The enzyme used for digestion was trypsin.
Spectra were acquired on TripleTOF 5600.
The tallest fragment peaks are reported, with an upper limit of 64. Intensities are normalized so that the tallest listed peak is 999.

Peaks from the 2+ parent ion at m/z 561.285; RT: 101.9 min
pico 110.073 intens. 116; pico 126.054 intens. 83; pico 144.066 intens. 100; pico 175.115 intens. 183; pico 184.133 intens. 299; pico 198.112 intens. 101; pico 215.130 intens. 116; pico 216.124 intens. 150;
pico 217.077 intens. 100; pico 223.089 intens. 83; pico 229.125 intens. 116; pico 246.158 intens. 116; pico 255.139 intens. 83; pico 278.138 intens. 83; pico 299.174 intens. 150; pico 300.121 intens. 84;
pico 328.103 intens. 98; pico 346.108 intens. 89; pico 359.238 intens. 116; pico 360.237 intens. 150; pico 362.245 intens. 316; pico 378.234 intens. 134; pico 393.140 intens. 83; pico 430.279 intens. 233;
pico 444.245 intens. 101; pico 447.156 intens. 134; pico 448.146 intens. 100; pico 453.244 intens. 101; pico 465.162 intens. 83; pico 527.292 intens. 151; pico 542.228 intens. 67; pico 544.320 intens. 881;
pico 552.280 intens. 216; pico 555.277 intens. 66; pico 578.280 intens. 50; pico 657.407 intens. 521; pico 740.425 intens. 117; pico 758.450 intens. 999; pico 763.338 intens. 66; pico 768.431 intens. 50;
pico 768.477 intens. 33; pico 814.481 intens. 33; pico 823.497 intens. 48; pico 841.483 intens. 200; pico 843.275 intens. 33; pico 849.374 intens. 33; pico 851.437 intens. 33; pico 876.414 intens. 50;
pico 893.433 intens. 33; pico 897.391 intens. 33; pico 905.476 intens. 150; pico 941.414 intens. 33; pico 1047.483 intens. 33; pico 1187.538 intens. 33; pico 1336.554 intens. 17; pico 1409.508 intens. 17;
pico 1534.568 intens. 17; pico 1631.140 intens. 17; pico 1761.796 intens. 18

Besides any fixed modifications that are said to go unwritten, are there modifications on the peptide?
Yes, oxidation on M3.

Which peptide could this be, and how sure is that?
1. DTM[Oxidation]TINALAR	almost certain, 99%

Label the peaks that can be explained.
175.115: y_1 +R; 246.158: y_2 +A; 359.238: y_3 +L; 430.279: y_4 +A; 544.320: y_5 +N; 657.407: y_6 +I; 758.450: y_7 +T; 905.476: y_8 +M[Oxidation]; 453.244: y_8^2; 465.162: b_4; 763.338: b_7 +INA; 876.414: b_8 +L; 527.292: y_5-17; 841.483: y_8-64; 444.245: y_8-18^2; 300.121: b_3-64; 346.108: b_3-18; 447.156: b_4-18; 552.280: prec-18^2

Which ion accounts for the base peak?
The peak at m/z 758.450 comes from y_7, that is, the last 7 residues (TINALAR), charge 1+.

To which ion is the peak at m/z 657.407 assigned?
m/z 657.407 is assigned as y_6, that is, the last 6 residues (INALAR), charge 1+.